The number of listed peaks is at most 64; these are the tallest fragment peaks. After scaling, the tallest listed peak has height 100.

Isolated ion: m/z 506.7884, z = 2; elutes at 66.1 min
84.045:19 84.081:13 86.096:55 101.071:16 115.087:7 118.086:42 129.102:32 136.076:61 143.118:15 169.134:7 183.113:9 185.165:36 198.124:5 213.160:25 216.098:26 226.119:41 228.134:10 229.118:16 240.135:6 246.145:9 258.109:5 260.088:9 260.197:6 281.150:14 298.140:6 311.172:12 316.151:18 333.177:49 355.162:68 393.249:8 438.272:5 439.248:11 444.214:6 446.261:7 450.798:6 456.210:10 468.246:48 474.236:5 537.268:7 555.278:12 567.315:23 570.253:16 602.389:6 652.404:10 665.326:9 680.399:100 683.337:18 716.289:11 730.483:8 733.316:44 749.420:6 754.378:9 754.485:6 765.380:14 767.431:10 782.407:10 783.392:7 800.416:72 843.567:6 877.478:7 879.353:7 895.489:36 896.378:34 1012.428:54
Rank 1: VLPQEISQV
Match probability: 0.99
Could also be: none
Modified residues: none
Intensity explained: 63%
Bond coverage: 6 of 8
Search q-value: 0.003
Source protein: 5'-3' exoribonuclease 1 (XRN1, Q8IZH2)
Organism: Homo sapiens
Stretches of unproven order: V1-L2, P3-Q4
Ion assignments:
- imm E-H2O, 84.045
- imm L/I, 86.096
- imm Q, 101.071
- y(1), 118.086
- a(2), 185.165
- int(PQ-CO), 198.124
- b(2), 213.160
- int(SQ), 216.098
- int(PQ), 226.119
- y(2)-H2O, 228.134
- y(2)-NH3, 229.118
- y(2), 246.145
- int(QE), 258.109
- y(3)-NH3, 316.151
- y(3), 333.177
- int(PQE), 355.162
- b(4), 438.272
- y(4), 446.261
- int(LPQE), 468.246
- int(PQEIS), 555.278
- b(5), 567.315
- a(6), 652.404
- b(6), 680.399
- int(PQEISQ), 683.337
- b(7)-H2O, 749.420
- b(7), 767.431
- y(7)-H2O, 782.407
- y(7)-NH3, 783.392
- y(7), 800.416
- b(8)-H2O, 877.478
- b(8), 895.489
Probably co-isolated: GLLKTLQKL [z=2] - y(2) 260.197, y(5) 602.389, y(6) 730.483, b(7) 754.485, y(7) 843.567

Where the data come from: The sample derives from Homo sapiens. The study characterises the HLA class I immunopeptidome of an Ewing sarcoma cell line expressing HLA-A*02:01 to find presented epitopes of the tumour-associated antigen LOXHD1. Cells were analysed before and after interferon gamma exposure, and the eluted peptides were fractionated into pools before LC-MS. Sample conditions: run type: fraction series; strain: SK-N-MC expressing HLA-A*02:01; material: cells; health: Ewing sarcoma; treatment: untreated; extract: HLA class I peptides (bb7.2 immunoprecipitation); fraction: 8. These are peptides measured without any protease digest. Acquisition was done on Orbitrap Fusion.